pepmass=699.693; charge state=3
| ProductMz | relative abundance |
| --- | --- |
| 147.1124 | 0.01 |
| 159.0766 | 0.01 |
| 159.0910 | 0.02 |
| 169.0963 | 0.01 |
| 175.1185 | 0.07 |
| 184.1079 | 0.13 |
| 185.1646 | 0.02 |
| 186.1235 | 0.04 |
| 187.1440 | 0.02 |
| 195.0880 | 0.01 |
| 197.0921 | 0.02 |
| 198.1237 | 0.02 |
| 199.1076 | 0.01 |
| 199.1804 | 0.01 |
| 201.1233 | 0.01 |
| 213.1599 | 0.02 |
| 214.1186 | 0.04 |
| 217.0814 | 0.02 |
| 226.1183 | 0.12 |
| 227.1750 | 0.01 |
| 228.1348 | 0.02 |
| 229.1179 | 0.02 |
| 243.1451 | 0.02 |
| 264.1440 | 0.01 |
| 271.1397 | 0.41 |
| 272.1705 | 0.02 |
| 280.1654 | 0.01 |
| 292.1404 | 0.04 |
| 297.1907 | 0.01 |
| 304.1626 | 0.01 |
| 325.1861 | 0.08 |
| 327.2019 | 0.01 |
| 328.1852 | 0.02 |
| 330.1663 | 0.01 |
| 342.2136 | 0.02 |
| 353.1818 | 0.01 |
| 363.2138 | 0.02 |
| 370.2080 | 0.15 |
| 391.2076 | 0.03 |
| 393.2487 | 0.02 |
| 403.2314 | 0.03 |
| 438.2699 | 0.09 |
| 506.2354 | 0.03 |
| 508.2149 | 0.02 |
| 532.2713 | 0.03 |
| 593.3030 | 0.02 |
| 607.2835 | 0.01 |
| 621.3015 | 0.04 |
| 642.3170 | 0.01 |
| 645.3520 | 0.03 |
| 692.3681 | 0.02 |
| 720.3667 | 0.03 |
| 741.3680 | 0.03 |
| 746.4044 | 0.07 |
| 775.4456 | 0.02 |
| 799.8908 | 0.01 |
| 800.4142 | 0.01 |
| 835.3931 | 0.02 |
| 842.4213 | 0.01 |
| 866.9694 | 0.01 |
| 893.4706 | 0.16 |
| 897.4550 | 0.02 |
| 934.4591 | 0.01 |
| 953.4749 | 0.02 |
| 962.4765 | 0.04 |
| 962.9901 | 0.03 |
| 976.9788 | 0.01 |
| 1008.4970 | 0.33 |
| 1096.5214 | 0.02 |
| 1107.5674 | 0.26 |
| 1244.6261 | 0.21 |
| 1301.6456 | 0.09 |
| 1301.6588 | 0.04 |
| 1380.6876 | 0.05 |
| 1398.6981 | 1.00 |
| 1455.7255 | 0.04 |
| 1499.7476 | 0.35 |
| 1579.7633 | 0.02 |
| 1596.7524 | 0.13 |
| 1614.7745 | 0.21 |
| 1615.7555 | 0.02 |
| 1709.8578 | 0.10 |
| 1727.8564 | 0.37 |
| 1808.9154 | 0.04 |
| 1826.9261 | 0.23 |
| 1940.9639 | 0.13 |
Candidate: (cam)-VNVIDTPGHVDFTIEVER [more likely than not]
What each peak is:
175.1185: y1
304.1626: y2
403.2314: y3
532.2713: y4
645.3520: y5
746.4044: y6
893.4706: y7
1008.4970: y8
1107.5674: y9
1244.6261: y10
1301.6456: y11
1398.6981: y12
1499.7476: y13
1614.7745: y14
1727.8564: y15
1826.9261: y16
1940.9639: y17
271.1397: b2
370.2080: b3
897.4550: b16++
642.3170: y11-H2O++
1380.6876: y12-H2O
741.3680: y13-H2O++
1596.7524: y14-H2O
1709.8578: y15-H2O
1808.9154: y16-H2O
962.4765: y17-NH3++
353.1818: b3-NH3
243.1451: a2
342.2136: a3
185.1646: int VI-CO
186.1235: int NV-CO
195.0880: int GH
199.1076: int TP
201.1233: int ID-CO
213.1599: int VI
214.1186: int NV
217.0814: int DT
229.1179: int ID
292.1404: int PGH
327.2019: int NVI
328.1852: int VID
330.1663: int IDT
391.2076: int PGHV
506.2354: int PGHVD

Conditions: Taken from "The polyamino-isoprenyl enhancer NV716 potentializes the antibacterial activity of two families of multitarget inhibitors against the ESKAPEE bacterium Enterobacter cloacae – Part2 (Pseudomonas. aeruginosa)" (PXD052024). The sample under study is from Pseudomonas aeruginosa BWHPSA046. Conditions of this sample: strain: PAO1; material: total cell lysate; extract: streptavidin enrichment of desthiobiotin-clicked proteins. The proteins had been digested by trypsin. The measurements were made on Q Exactive Plus. Note that fragments of known charge are reported as if singly charged.